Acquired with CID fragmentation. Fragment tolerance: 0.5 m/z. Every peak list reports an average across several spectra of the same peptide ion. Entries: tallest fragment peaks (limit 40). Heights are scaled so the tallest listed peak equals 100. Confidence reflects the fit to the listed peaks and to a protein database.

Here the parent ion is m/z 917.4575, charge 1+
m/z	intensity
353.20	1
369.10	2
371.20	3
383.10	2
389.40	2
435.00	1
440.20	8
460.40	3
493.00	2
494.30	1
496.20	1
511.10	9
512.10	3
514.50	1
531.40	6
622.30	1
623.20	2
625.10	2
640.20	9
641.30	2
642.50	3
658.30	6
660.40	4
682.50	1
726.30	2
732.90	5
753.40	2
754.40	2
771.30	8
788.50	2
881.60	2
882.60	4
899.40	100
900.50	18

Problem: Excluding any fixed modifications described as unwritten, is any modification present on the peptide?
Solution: The answer is no.

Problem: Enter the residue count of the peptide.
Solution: 8 residues in total.

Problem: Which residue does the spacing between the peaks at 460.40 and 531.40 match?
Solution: For a gap of 71.00, the match is alanine (A), with residue mass 71.04.

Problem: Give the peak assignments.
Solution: 460.40 is y4; 531.40 is y5; 660.40 is y6; 788.50 is y7; 658.30 is b6; 440.20 is b4-H2O; 640.20 is b6-H2O; 753.40 is b7-H2O; 899.40 is prec-H2O

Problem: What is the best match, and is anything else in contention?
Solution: EQEAAELK
Est. probability: 99%
Close rivals: none close

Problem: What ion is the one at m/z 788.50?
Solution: The annotation at m/z 788.50 is y7, which stands for the last 7 residues (QEAAELK), charge 1+.

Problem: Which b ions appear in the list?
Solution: b6.

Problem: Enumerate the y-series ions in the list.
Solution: y4, y5, y6 and y7.

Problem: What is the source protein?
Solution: Translation initiation factor IF-2 (infB, P0A705), residues 177 to 184.